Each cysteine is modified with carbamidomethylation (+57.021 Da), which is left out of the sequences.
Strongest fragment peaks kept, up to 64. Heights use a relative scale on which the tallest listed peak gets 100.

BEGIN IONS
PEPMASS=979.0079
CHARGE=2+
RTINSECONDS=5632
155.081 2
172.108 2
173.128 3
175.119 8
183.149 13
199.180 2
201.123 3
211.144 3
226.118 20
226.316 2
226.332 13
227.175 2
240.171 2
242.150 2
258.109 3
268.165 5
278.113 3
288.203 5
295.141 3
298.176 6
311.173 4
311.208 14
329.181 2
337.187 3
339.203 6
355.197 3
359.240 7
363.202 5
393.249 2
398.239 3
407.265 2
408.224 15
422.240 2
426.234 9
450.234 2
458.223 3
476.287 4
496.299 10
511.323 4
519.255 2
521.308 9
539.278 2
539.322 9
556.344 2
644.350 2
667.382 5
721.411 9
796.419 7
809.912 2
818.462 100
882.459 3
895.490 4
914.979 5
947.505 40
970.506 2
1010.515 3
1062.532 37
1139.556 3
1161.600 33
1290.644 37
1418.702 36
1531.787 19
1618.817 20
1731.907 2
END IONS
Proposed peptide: AGPLSLQEVDEPPQHALR
Probability correct: 0.99
Other possibilities: none in contention
Mods: none; Elemental formula: C85H137N25O28; Precursor error: -2.7 ppm; Backbone bonds with an ion: 15 of 17; From protein: Phosphatidylethanolamine-binding protein 1 (Pebp1, P31044); Observed mass: 1956.001 Da; Cleavage: one end was not made by the enzyme; Residues the ladder does not order: A1-G2, P13-Q14
Peak annotations: 155.081 = int(GP) | 173.128 = int(LS-CO) | 175.119 = y1 | 183.149 = int(PL-CO) | 201.123 = int(LS) | 211.144 = int(PL) | 226.118 = b3 | 242.150 = int(LQ) | 258.109 = int(QE) | 268.165 = int(GPL) | 288.203 = y2 | 298.176 = int(PLS) | 311.173 = int(SLQ-H2O) | 311.208 = a4 | 329.181 = int(SLQ) | 339.203 = b4 | 355.197 = int(GPLS) | 359.240 = y3 | 398.239 = a5 | 408.224 = b5-H2O | 426.234 = b5 | 458.223 = int(SLQE) | 496.299 = y4 | 511.323 = a6 | 521.308 = b6-H2O | 539.322 = b6 | 644.350 = int(PPQHAL) | 667.382 = b7 | 721.411 = y6 | 796.419 = b8 | 809.912 = y14^2 | 818.462 = y7 | 895.490 = b9 | 914.979 = y16^2 | 947.505 = y8 | 970.506 = precursor-NH3^2 | 1010.515 = b10 | 1062.532 = y9 | 1139.556 = b11 | 1161.600 = y10 | 1290.644 = y11 | 1418.702 = y12 | 1531.787 = y13 | 1618.817 = y14 | 1731.907 = y15

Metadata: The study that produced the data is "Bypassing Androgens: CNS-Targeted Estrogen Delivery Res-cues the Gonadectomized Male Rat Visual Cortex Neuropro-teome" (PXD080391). The sample under study is from Rattus norvegicus. Sample conditions: strain: Brown Norway; material: visual cortex. Protease: trypsin. Recorded on Orbitrap Exploris 480.